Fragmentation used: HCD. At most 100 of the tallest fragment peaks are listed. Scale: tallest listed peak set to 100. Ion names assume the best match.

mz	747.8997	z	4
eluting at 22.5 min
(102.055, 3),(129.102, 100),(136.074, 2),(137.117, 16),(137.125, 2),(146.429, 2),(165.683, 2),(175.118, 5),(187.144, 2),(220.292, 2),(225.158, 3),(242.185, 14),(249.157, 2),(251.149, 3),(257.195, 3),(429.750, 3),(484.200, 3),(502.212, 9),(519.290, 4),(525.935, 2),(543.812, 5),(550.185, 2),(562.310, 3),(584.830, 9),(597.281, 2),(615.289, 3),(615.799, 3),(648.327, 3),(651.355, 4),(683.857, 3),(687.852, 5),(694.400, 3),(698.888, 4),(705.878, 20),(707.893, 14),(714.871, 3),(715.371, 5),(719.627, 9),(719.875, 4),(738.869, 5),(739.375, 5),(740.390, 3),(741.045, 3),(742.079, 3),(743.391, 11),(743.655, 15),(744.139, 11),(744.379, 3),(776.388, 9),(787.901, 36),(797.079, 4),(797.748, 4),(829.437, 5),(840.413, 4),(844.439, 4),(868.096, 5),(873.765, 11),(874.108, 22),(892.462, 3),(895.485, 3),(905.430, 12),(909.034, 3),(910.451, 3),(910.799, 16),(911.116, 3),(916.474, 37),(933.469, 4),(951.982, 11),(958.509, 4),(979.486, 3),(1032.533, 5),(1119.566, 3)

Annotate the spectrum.
y(4) = 519.290; y(5) +E = 648.327; y(6) +Q = 776.388; y(7) +E = 905.430; y(9) +TI = 1119.566; y(12)^2 +TKE = 739.375; y(13)^2 +P = 787.901; y(14)^2 +L = 844.439; y(16)^2 +NT = 951.982; y(20)^3 = 797.079; y(22)^3 +TE = 873.765; y(23)^3 +K = 916.474; y(24)^4 +K = 719.627; b(2) +LK = 242.185; b(8) = 958.509; b(9)^2 +K = 543.812; b(11)^2 +NT = 651.355; b(12)^2 +L = 707.893; y(10)-18^2 = 615.799; b(2)-17 = 225.158; b(12)-18^2 = 698.888; p-18^4 = 743.391; p-17^4 = 743.655; immonium E = 102.055; y(24)^4+i = 719.875

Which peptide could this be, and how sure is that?
LKKTETQEKNTLPTKETIEQEKRSE 0.99